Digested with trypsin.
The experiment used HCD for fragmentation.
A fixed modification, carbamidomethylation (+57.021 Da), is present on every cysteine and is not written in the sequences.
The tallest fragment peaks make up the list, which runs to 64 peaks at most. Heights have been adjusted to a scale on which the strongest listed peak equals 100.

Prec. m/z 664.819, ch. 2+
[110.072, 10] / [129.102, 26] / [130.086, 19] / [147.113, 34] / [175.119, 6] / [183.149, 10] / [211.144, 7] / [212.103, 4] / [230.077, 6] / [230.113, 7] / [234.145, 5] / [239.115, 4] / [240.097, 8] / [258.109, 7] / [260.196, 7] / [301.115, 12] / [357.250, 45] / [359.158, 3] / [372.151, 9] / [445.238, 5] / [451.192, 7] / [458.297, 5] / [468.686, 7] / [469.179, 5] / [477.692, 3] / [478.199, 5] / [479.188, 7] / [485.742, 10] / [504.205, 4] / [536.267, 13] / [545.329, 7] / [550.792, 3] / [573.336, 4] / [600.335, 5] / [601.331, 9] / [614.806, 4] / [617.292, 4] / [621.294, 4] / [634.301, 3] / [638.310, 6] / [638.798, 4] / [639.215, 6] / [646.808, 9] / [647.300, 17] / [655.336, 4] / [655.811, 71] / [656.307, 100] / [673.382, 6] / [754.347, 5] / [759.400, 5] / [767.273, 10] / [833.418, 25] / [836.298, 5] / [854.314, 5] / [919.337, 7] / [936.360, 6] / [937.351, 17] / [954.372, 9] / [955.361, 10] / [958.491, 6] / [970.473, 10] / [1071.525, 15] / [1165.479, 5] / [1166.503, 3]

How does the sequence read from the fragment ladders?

Precursor (2+) at m/z 664.819: neutral mass 1327.623 Da.

y-ion ladder, read starting at the C-terminus, from H2O plus a proton (19.018):
y1 147.113: +128.095 = K
y2 260.196: +113.083 = L/I
y3 357.250: +97.054 = P
y4 458.297: +101.047 = T
y5 545.329: +87.032 = S
y6 673.382: +128.053 = Q
y7 833.418: +160.036 = C(+57.02)
y8 970.473: +137.055 = H
y9 1071.525: +101.052 = T
MH+ exceeds the last y ion by 257.11, corresponding to a gap that could be A + W, or E + Q

Take a proton (1.007) as the start and read the b series from the N-terminus:
b2 258.109: +257.102 = a gap that could be A + W, or C(+57.02) + P, or E + Q
b3 359.158: +101.049 = T

What the steps support is {257.102}THCQSTPLK; they leave the rest open. Leu and Ile weigh the same, so both are written L.

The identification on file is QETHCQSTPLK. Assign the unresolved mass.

QE accounts for the 257.102 gap (calc. 257.101).
The whole peptide comes to 1327.619 Da, against 1327.623 measured.

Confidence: 99%
Peak identities: 147.113 -> y1, 260.196 -> y2, 357.250 -> y3, 458.297 -> y4, 545.329 -> y5, 673.382 -> y6, 833.418 -> y7, 970.473 -> y8, 485.742 -> y8 2+, 1071.525 -> y9, 536.267 -> y9 2+, 258.109 -> b2, 359.158 -> b3, 129.102 -> y1-H2O, 130.086 -> y1-NH3, 240.097 -> b2-H2O, 478.199 -> b4-H2O, 479.188 -> b4-NH3, 639.215 -> b5-NH3, 767.273 -> b6-NH3, 854.314 -> b7-NH3, 954.372 -> b8-H2O, 955.361 -> b8-NH3, 477.692 -> b8-H2O 2+, 230.113 -> a2, 655.811 -> precursor-H2O 2+, 656.307 -> precursor-NH3 2+, 183.149 -> internal-PL-CO, 211.144 -> internal-PL, 239.115 -> internal-TH, 110.072 -> immonium H